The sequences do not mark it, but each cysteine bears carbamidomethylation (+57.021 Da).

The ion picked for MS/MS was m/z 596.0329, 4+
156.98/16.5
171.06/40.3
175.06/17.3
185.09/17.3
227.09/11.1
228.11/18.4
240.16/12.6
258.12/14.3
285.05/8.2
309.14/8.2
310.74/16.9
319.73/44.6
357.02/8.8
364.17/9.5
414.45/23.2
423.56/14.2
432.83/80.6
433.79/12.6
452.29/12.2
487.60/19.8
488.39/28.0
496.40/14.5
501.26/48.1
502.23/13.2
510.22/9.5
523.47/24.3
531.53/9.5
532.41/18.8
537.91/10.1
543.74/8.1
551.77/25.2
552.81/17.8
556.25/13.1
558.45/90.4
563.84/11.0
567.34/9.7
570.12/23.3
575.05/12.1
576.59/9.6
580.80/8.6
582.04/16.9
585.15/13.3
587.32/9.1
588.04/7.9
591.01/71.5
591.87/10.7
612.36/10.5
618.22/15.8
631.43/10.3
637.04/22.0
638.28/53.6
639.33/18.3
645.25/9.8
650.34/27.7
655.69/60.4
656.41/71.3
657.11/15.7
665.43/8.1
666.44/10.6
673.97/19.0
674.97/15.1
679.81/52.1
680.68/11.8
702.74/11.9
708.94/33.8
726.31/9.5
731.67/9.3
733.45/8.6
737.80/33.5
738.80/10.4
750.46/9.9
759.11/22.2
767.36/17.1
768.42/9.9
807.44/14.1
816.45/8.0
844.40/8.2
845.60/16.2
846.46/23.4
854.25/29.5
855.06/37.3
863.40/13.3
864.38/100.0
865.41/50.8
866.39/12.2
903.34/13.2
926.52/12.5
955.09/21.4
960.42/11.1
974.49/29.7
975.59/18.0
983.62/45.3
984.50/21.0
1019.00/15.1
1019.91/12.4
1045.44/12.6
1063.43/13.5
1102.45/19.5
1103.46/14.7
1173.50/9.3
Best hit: GLSSAGGGSPHR(+10)EDAQPEHSASAR(+10) (0.99)
Modified residues: a heavy SILAC label on R12 and a heavy SILAC label on R24
Mass error: +0.2 ppm
Explained intensity: 36%
Bonds covered: 12 of 23
Protein: Transcription factor IIIB 90 kDa subunit (BRF1, Q92994)
Species: Homo sapiens
Precursor neutral mass: 2380.102 Da
What each peak is: 171.06 -> b2 | 185.09 -> y1 | 258.12 -> b3 | 319.73 -> y6^2 | 432.83 -> y8^2 | 501.26 -> y5 | 502.23 -> y5 M+1 | 537.91 -> b12^2 or y14^3 | 587.32 -> b8 | 638.28 -> y6 | 639.33 -> y6 M+1 | 679.81 -> y20^3 | 708.94 -> y21^3 | 737.80 -> y13^2 or y22^3 | 767.36 -> y7 | 768.42 -> y7 M+1 | 864.38 -> y8 | 865.41 -> y8 M+1 | 926.52 -> y17^2 | 955.09 -> y18^2 | 983.62 -> y19^2 | 1019.00 -> y20^2 | 1045.44 -> y10-H2O | 1063.43 -> y10 or b22^2

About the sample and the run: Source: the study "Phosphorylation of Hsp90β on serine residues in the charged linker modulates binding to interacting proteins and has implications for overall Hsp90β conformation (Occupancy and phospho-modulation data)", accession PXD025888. The sample material stems from Homo sapiens. The peptides were measured on Orbitrap Fusion. MS2 resolution: low (0.5 m/z tolerance).